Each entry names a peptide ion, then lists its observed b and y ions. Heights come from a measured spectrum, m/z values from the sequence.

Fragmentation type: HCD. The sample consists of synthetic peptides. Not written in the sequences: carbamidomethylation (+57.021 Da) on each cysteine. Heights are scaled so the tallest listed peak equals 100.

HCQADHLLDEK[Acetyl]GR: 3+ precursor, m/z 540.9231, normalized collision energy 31
> 175.119/3% (y1)
> 232.140/3% (y2)
> 298.097/12% (b2)
> 375.143/100% (b6++)
> 402.246/8% (y3)
> 426.155/2% (b3)
> 431.685/34% (b7++)
> 436.745/2% (y7++)
> 488.227/8% (b8++)
> 497.193/3% (b4)
> 505.275/10% (y8++)
> 531.289/23% (y4)
> 545.740/11% (b9++)
> 562.788/1% (y9++)
> 598.307/3% (y10++)
> 612.219/43% (b5)
> 646.315/57% (y5)
> 662.336/5% (y11++)
> 742.352/36% (y12++)
> 749.278/30% (b6)
> 759.400/88% (y6)
> 862.362/1% (b7)
> 872.484/30% (y7)
> 1009.543/2% (y8)
> 1124.569/2% (y9)

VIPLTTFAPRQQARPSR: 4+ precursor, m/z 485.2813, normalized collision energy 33
> 175.119/4% (y1)
> 213.160/11% (b2)
> 359.204/2% (y3)
> 438.578/3% (y11+++)
> 472.260/9% (y12+++)
> 505.943/74% (y13+++)
> 543.638/54% (y14+++)
> 548.310/2% (y9++)
> 575.988/100% (y15+++)
> 583.829/3% (y10++)
> 657.363/5% (y11++)
> 707.887/7% (y12++)
> 758.411/24% (y13++)
> 814.953/10% (y14++)

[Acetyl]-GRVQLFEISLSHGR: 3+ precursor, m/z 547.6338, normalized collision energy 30
> 175.119/8% (y1)
> 185.103/2% (y3++)
> 228.619/9% (y4++)
> 232.140/7% (y2)
> 242.137/4% (b4++)
> 285.161/9% (y5++)
> 298.679/7% (b5++)
> 328.677/23% (y6++)
> 355.209/3% (b3)
> 369.199/18% (y3)
> 372.214/10% (b6++)
> 385.219/13% (y7++)
> 436.735/9% (b7++)
> 449.741/4% (y8++)
> 456.231/60% (y4)
> 483.267/28% (b4)
> 493.277/5% (b8++)
> 523.275/5% (y9++)
> 536.793/7% (b9++)
> 569.315/34% (y5)
> 596.352/70% (b5)
> 656.347/100% (y6)
> 733.891/3% (b13++)
> 743.420/34% (b6)
> 769.432/37% (y7)
> 872.462/88% (b7)
> 898.474/20% (y8)
> 985.547/12% (b8)
> 1045.542/4% (y9)
> 1072.579/8% (b9)

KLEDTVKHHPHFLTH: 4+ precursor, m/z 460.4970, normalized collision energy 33
> 156.077/100% (y1)
> 242.186/2% (b2)
> 257.124/18% (y2)
> 327.672/18% (y5++)
> 342.507/3% (y8+++)
> 370.208/8% (y3)
> 371.229/2% (b3)
> 376.198/35% (y6++)
> 385.205/4% (y9+++)
> 418.228/2% (y10+++)
> 441.570/2% (b11+++)
> 444.727/4% (y7++)
> 451.911/6% (y11+++)
> 486.256/4% (b4)
> 490.253/3% (y12+++)
> 490.593/4% (b12+++)
> 513.257/9% (y8++)
> 517.277/18% (y4)
> 533.267/4% (y13+++)
> 544.796/5% (b9++)
> 570.962/11% (y14+++)
> 577.304/6% (y9++)
> 587.304/3% (b5)
> 626.839/3% (y10++)
> 654.336/7% (y5)
> 661.852/1% (b11++)
> 677.362/3% (y11++)
> 686.372/2% (b6)
> 734.876/5% (y12++)
> 735.386/5% (b12++)
> 751.389/14% (y6)
> 799.397/3% (y13++)
> 888.448/3% (y7)

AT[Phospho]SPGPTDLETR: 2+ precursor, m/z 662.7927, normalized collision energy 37
> 175.119/12% (y1)
> 276.167/35% (y2)
> 405.209/7% (y3)
> 416.214/41% (y7++)
> 444.725/2% (y8++)
> 493.251/53% (y9++)
> 518.293/39% (y4)
> 536.767/3% (y10++)
> 633.320/24% (y5)
> 734.368/25% (y6)
> 831.421/68% (y7)
> 888.442/100% (y8)
> 985.495/98% (y9)
> 1072.527/5% (y10)

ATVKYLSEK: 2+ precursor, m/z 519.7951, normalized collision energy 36
> 147.113/89% (y1)
> 173.092/33% (b2)
> 272.160/2% (b3)
> 276.155/15% (y2)
> 363.187/54% (y3)
> 384.219/16% (y6++)
> 400.255/2% (b4)
> 433.753/13% (y7++)
> 476.271/38% (y4)
> 484.277/17% (y8++)
> 563.319/15% (b5)
> 639.335/100% (y5)
> 676.403/21% (b6)
> 767.430/94% (y6)
> 866.498/37% (y7)
> 967.546/3% (y8)

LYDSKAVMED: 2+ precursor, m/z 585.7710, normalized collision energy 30
> 134.045/25% (y1)
> 263.087/15% (y2)
> 277.155/32% (b2)
> 392.182/13% (b3)
> 394.128/14% (y3)
> 479.214/11% (b4)
> 678.346/13% (b6)
> 692.328/14% (y6)
> 777.414/25% (b7)
> 779.360/26% (y7)
> 894.387/100% (y8)
> 908.455/17% (b8)
> 1057.451/24% (y9)

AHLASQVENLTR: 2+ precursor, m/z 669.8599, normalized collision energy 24
> 175.119/3% (y1)
> 209.103/100% (b2)
> 276.167/3% (y2)
> 322.187/68% (b3)
> 393.224/32% (b4)
> 480.257/9% (b5)
> 503.294/9% (y4)
> 608.315/9% (b6)
> 632.336/18% (y5)
> 634.341/26% (y11++)
> 707.383/9% (b7)
> 731.405/18% (y6)
> 836.426/6% (b8)
> 859.463/12% (y7)
> 946.495/53% (y8)
> 950.469/3% (b9)
> 1017.532/82% (y9)
> 1063.553/6% (b10)
> 1130.616/94% (y10)

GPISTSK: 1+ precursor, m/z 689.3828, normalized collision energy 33
> 147.113/13% (y1)
> 155.081/50% (b2)
> 234.145/32% (y2)
> 268.166/23% (b3)
> 335.193/45% (y3)
> 355.198/21% (b4)
> 422.225/100% (y4)
> 456.245/9% (b5)
> 535.309/3% (y5)
> 543.277/4% (b6)
> 632.361/9% (y6)

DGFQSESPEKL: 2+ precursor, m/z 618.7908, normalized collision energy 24
> 132.102/7% (y1)
> 173.056/5% (b2)
> 260.197/33% (y2)
> 320.124/23% (b3)
> 389.239/4% (y3)
> 448.183/31% (b4)
> 459.232/11% (y8++)
> 486.292/66% (y4)
> 532.767/29% (y9++)
> 535.215/10% (b5)
> 553.243/14% (b10++)
> 561.277/4% (y10++)
> 573.324/51% (y5)
> 664.257/14% (b6)
> 702.367/22% (y6)
> 751.289/29% (b7)
> 789.399/100% (y7)
> 848.342/3% (b8)
> 917.457/39% (y8)
> 977.385/25% (b9)
> 1064.526/4% (y9)
> 1105.480/5% (b10)
> 1121.547/6% (y10)